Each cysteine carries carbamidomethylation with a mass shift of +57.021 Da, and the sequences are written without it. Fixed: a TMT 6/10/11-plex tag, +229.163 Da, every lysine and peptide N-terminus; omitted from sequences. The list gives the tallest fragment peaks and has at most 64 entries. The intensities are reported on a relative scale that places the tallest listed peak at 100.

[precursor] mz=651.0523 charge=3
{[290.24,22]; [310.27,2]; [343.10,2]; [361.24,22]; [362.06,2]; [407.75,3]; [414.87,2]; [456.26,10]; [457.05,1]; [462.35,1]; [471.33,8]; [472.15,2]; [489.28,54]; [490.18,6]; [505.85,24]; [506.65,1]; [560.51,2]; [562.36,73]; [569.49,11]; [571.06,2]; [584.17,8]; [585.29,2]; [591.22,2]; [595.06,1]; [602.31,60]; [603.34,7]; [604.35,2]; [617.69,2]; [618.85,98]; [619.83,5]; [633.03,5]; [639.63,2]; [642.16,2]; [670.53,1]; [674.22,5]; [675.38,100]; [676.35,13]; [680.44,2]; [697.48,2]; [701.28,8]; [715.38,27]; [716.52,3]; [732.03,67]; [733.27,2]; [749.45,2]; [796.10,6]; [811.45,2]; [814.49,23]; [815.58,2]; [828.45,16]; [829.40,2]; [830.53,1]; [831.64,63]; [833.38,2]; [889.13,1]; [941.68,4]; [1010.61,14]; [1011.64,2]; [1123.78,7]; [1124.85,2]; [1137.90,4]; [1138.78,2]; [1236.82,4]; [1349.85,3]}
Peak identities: 290.24 y2, 361.24 y3, 489.28 y4, 602.31 y5, 715.38 y6, 828.45 y7, 941.68 y8, 1137.90 y10, 569.49 y10(2+), 701.28 b5, 814.49 b6, 456.26 b7(2+), 1010.61 b8, 505.85 b8(2+), 1123.78 b9, 562.36 b9(2+), 1236.82 b10, 618.85 b10(2+), 1349.85 b11, 675.38 b11(2+), 732.03 b12(2+), 796.10 b13(2+), 831.64 b14(2+), 560.51 y10-H2O(2+), 471.33 y8(2+) or y4-H2O, 362.06 y3+i, 490.18 y4+i, 603.34 y5+i, 716.52 y6+i, 815.58 b6+i, 829.40 y7+i, 1011.64 b8+i, 1124.85 b9+i, 1138.78 y10+i
Candidate peptides: {"DGLADLPVLLLLQADR": 0.99}
Mods: only the fixed ones; Formula: C85[13C]4H152N21[15N]O26; Theoretical neutral mass: 1950.1353 Da; Mass error: -0.1 ppm; Explained intensity: 90%; Cleavages seen: 10 of 15; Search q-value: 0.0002; Source protein: 1-alkyl-2-acetylglycerophosphocholine esterase (PAPYR_4574, A0ABQ8UPR0); Taxon: Paratrimastix pyriformis; Precursor neutral mass: 1950.135 Da; Residues the ladder does not order: D1-D5, D15-R16

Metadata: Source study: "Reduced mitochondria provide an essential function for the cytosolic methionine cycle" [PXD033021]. The sample under study is from Paratrimastix pyriformis. Sample details: material: cells; tmt channels: differential centrifugation subcellular fractions (LOPIT). Cleaved with trypsin. Measured on Orbitrap Fusion (CID). The fragment scans are low resolution (about ±0.5 m/z).